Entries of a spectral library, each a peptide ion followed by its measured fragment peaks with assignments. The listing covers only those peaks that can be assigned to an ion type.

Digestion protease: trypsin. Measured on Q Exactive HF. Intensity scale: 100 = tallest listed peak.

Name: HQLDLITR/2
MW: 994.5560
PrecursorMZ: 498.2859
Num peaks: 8
175.119 47 y1
249.098 44 b2-NH3
259.139 11 y2-NH3
266.125 46 b2
502.335 83 y4
617.366 20 y5
730.443 100 y6
858.503 70 y7
Posterior probability: 99%

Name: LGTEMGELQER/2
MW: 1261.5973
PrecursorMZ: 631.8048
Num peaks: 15
171.113 6 b2
175.118 30 y1
213.086 7 int(TE-H2O)
231.097 8 int(TE)
254.148 8 b3-H2O
304.159 7 y2
383.193 7 b4-H2O
432.218 8 y3
545.305 21 y4
674.344 8 y5
731.365 100 y6
862.405 71 y7
991.455 31 y8
1092.501 8 y9
1149.517 23 y10
Posterior probability: 99%